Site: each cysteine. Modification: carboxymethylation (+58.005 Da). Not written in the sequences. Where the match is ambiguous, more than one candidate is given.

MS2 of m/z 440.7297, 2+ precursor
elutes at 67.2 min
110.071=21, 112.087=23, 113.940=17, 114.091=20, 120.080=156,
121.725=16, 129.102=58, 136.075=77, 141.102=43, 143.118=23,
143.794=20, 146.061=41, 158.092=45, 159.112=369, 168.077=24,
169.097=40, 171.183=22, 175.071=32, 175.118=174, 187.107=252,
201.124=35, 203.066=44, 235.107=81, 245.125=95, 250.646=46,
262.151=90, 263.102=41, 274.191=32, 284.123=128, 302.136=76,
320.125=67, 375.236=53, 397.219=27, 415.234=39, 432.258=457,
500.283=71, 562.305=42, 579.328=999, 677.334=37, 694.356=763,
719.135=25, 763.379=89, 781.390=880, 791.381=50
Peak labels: y1+ = 175.12; y2+ = 262.15; y3+ = 375.24; y4+ = 432.26; y5+ = 579.33; y6+ = 694.36; y7+ = 781.39; b2+ = 187.11; b3+ = 302.14; y1-NH3+ = 158.09; y2-NH3+ = 245.13; y4-NH3+ = 415.23; y5-NH3+ = 562.31; y6-NH3+ = 677.33; y7-H2O+ = 763.38; b2-H2O+ = 169.10; b3-H2O+ = 284.12; a2+ = 159.11; SD-CO internal = 175.07; LS internal = 201.12; SD internal = 203.07; DF-CO internal = 235.11; DF internal = 263.10; DFG internal = 320.13; immonium R-NH3 = 112.09; immonium F = 120.08
Best hit: VSDFGLSR (99%)
PTMs: none
Molecular formula: C38H61N11O13
Calculated mass: 879.4450 Da
Error: -0.2 ppm
Bonds covered: 7 of 7
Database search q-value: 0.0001
Measured neutral mass: 879.445 Da
Order not fixed by the main ion series: none

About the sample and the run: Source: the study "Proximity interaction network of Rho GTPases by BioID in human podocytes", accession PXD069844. The sample under study is from Homo sapiens. Protease used: trypsin. MS instrument: Orbitrap Fusion.